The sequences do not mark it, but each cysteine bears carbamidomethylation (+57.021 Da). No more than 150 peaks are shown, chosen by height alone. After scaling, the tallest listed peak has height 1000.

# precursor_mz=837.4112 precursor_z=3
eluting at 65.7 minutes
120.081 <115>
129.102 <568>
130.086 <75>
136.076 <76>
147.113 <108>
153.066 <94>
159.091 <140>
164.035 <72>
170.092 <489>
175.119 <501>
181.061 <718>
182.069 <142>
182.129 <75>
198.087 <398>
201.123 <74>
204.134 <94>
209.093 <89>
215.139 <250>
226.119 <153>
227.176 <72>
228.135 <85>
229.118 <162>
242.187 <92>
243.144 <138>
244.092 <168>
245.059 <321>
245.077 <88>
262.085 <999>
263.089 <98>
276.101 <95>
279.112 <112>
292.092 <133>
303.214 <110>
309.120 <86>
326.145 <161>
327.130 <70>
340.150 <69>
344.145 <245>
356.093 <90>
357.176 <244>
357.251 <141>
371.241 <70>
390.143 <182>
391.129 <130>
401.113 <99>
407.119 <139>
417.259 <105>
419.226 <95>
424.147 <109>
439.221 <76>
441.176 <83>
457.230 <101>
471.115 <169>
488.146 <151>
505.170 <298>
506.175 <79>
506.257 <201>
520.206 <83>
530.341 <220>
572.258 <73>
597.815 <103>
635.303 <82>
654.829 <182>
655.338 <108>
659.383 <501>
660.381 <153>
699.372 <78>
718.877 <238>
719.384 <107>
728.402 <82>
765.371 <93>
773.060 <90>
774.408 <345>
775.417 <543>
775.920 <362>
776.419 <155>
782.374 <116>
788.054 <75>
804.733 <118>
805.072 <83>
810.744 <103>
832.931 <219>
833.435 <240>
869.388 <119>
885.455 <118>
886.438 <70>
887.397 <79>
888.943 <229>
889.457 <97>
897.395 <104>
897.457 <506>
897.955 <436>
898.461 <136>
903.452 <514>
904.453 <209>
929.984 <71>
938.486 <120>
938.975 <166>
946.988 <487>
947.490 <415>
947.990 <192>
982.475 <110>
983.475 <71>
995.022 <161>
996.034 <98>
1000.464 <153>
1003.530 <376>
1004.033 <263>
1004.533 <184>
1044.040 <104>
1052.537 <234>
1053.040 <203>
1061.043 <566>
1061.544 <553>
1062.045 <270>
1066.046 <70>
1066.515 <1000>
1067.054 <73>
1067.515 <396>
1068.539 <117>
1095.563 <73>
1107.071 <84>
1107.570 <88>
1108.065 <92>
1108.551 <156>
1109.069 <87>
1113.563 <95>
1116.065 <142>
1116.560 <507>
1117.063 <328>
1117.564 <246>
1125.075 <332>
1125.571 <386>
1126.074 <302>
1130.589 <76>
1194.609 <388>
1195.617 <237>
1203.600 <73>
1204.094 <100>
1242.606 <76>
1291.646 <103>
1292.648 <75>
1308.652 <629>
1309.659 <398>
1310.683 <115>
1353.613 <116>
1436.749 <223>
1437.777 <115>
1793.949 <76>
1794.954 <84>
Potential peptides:
1. NM(+15.99)QDLVEDLKNKYEDEINKR | very strong, 99%
Mods: oxidation on M2
Calculated mass: 2509.2119 Da
Precursor mass error: -0.0 ppm
Residues the ladder does not order: N1-M2
Fragment ions: {"136.08": "immonium Y", "175.12": "y1", "198.09": "b2-CH4SO", "201.12": "int. DL-CO", "228.14": "int. IN", "229.12": "int. DL", "242.19": "int. LK", "243.14": "int. KN", "244.09": "int. QD", "245.06": "b2-NH3", "245.08": "int. ED", "262.09": "b2", "263.09": "b2 isotope", "276.10": "int. M(+15.99)Q", "303.21": "y2", "326.15": "b3-CH4SO", "344.15": "int. VED", "357.18": "int. QDL", "371.24": "int. KNK", "390.14": "b3", "391.13": "int. M(+15.99)QD", "417.26": "y3", "457.23": "int. DLVE", "488.15": "b4-NH3", "505.17": "b4", "506.18": "b4 isotope", "530.34": "y4", "597.82": "y9 2+", "654.83": "y10 2+", "659.38": "y5", "660.38": "y5 isotope", "718.88": "y11 2+", "719.38": "y11 2+ isotope", "774.41": "y6", "775.42": "y12 2+", "775.92": "y12 2+ isotope", "776.42": "y12 2+ 2nd isotope", "832.93": "y13 2+", "833.44": "y13 2+ isotope", "888.94": "y14-NH3 2+", "897.40": "b8-CH4SO", "897.46": "y14 2+", "897.96": "y14 2+ isotope", "898.46": "y14 2+ 2nd isotope", "903.45": "y7", "904.45": "y7 isotope", "946.99": "y15 2+", "947.49": "y15 2+ isotope", "947.99": "y15 2+ 2nd isotope", "995.02": "y16-NH3 2+", "1003.53": "y16 2+", "1004.03": "y16 2+ isotope", "1004.53": "y16 2+ 2nd isotope", "1052.54": "y17-NH3 2+", "1053.04": "y17-NH3 2+ isotope", "1061.04": "y17 2+", "1061.54": "y17 2+ isotope", "1062.05": "y17 2+ 2nd isotope", "1066.52": "y8", "1067.52": "y8 isotope", "1116.07": "y18-H2O 2+", "1116.56": "y18-NH3 2+", "1117.06": "y18-NH3 2+ isotope", "1117.56": "y18-NH3 2+ 2nd isotope", "1125.08": "y18 2+", "1125.57": "y18 2+ isotope", "1126.07": "y18 2+ 2nd isotope", "1194.61": "y9", "1195.62": "y9 isotope", "1308.65": "y10", "1309.66": "y10 isotope", "1436.75": "y11"}

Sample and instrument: In terms of species, the sample is from Homo sapiens. Sample conditions: clinical group: histologically normal; time: adult; material: urinary bladder; extract: SDS-PAGE gel protein fractionation; method: gel fractionation, LTQ Orbitrap Elite; fraction: 01. The proteins underwent trypsin digestion. Precursor fragmentation: HCD.